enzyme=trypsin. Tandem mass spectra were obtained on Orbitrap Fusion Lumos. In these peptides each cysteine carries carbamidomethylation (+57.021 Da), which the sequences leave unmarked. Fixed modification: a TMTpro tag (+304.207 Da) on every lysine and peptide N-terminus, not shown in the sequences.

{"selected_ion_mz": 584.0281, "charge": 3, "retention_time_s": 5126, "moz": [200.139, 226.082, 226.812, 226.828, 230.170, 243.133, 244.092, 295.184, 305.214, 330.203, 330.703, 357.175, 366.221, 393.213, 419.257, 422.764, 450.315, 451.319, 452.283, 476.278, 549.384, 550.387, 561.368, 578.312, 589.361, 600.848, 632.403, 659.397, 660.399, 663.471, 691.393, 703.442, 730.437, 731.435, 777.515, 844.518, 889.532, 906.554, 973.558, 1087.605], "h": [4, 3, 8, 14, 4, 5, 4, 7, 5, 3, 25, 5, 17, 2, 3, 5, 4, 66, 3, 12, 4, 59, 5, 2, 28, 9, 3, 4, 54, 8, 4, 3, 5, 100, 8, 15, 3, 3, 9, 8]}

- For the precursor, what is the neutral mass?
  Applying (m/z − 1.00728) × 3 yields 1749.062 Da.

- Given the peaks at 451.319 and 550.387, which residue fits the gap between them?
  Peak-to-peak difference 99.068; matches valine (V), residue mass 99.068.

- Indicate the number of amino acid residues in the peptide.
  A total of 11 residues.

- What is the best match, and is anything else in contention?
  1) NGLAAIENLVK	0.99

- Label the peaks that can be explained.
  226.082 is internal-EN-18; 243.133 is internal-IE; 244.092 is internal-EN; 305.214 is tag ion; 357.175 is internal-IEN; 419.257 is b1; 451.319 is y1; 476.278 is b2; 550.387 is y2; 561.368 is a3; 589.361 is b3; 632.403 is a4; 660.399 is b4; 663.471 is y3; 703.442 is a5; 731.435 is b5; 777.515 is y4; 844.518 is b6; 889.532 is y5-17; 906.554 is y5; 973.558 is b7; 1087.605 is b8

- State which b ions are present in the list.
  b1, b2, b3, b4, b5, b6, b7 and b8.

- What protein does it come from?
  Isopentenyl-diphosphate delta-isomerase (fni, Q6MMK2), residues 179 to 189.

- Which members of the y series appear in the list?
  y1, y2, y3, y4 and y5.

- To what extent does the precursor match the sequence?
  The theoretical m/z is 584.0288, which gives an error of -1.2 ppm.